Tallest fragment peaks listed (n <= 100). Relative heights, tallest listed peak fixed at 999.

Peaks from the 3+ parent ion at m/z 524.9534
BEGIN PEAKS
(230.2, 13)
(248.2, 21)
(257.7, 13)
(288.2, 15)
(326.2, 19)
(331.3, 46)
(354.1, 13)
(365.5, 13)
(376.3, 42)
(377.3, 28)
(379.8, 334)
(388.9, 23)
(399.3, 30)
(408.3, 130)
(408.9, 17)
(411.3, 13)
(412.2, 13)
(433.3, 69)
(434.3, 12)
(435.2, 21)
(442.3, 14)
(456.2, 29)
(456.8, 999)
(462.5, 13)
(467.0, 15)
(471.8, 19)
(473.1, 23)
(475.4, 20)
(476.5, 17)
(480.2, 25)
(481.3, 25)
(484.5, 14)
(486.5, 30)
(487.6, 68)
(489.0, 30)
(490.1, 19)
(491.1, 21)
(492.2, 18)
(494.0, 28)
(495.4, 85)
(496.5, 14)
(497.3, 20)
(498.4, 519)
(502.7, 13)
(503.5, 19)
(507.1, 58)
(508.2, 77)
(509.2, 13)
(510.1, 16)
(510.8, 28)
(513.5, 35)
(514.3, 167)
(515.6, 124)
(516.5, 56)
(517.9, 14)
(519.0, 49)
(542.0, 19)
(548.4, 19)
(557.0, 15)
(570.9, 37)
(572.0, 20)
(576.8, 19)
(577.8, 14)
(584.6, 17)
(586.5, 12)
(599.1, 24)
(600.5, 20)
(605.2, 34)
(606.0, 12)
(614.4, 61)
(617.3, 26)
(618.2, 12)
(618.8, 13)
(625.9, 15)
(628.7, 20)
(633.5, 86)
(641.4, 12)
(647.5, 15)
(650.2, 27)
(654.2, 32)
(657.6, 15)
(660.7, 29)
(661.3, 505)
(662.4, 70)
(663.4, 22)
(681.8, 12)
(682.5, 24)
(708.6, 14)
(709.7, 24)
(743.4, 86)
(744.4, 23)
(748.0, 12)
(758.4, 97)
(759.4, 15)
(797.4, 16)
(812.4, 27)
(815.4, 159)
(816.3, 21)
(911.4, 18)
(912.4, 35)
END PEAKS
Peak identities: 456.8 is y6^2+ or b6^2+ | 661.3 is y3 or b3 | 379.8 is y4^2+ or b4^2+ | 514.3 is b2 | 815.4 is y5 or b5 | 408.3 is y5^2+ or b5^2+ | 758.4 is y4 or b4 | 633.5 is a3 | 433.3 is y2 | 376.3 is y1 | 434.3 is y2 13C
Suggested sequence: [TMT6plex]-FHFPGPC[Nethylmaleimide]GK[TMT6plex]
Match confidence: very strong, 99%
Formula: C69[13C]8H111N15[15N]2O16S; Monoisotopic mass: 1571.8325 Da; Precursor error: +3.8 ppm; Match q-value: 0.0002; Protein match: NAD-dependent protein deacylase sirtuin-5, mitochondrial (Sirt5, Q8K2C6); Position in protein: 287-295; Species: Mus musculus

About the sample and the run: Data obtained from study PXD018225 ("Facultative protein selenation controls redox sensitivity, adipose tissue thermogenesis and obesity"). The sample under study is from Mus musculus. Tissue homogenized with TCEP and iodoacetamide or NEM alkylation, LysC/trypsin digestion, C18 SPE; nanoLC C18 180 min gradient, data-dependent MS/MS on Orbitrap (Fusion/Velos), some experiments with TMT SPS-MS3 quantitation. The digest was prepared with trypsin. Fragment spectra were generated by CID and measured on LTQ Orbitrap Velos. Low-resolution MS/MS; allow 0.5 m/z on fragment masses.